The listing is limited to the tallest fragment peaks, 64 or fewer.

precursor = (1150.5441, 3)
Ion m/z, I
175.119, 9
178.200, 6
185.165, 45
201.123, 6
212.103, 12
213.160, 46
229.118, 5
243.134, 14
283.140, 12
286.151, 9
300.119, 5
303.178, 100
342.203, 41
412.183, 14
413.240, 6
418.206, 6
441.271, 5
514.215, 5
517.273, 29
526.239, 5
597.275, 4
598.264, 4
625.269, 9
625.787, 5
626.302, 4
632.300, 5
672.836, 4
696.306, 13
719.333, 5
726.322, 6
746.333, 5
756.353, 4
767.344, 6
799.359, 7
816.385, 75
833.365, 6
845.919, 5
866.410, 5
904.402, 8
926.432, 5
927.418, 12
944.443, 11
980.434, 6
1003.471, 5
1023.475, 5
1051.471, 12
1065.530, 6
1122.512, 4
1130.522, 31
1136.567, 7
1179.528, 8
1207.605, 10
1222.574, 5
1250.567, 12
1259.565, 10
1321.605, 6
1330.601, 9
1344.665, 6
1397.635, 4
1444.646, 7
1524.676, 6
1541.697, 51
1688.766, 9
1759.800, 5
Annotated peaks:
175.119  y1
303.178  y2
418.206  y3
517.273  y4
632.300  y5
719.333  y6
816.385  y7
944.443  y8
1130.522  y9
1259.565  y10
1330.601  y11
1444.646  y12
1541.697  y13
1688.766  y14
1759.800  y15
1397.635  y25(2+)
213.160  b2
342.203  b3
441.271  b4
1065.530  b11
1136.567  b12
1207.605  b13
1344.665  b14
672.836  b14(2+)
845.919  b17(2+)
286.151  y2-NH3
799.359  y7-NH3
926.432  y8-H2O
927.418  y8-NH3
1524.676  y13-NH3
185.165  a2
201.123  EV-CO internal
212.103  PN internal
229.118  EV internal
243.134  LE internal
283.140  PNA internal
300.119  PSD internal
412.183  PNAE internal
413.240  LEVA internal
514.215  PSDVD internal
598.264  PNAEW internal
726.322  PNAEWQ internal
Leading candidate: VLEVASGSGQHAAHFAQAFPNAEWQPSDVDQR 99%
Mods: none
Elemental formula: C151H221N45O49
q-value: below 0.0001
Measured neutral mass: 3448.610 Da
Order taken from the database: V1-L2, A5-G7, S8-H11, F15-Q17

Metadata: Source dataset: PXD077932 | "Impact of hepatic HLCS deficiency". Sample origin: Mus musculus. Sample conditions: run type: fraction series; material: liver; genotype: Hlcs floxed; time: 24 h fasted; tmt mix: eGFP-injected control and iCre-injected Hlcs liver knockout; fraction: 16. The digest was prepared with trypsin. Instrument and fragmentation method: Orbitrap Fusion Lumos, HCD.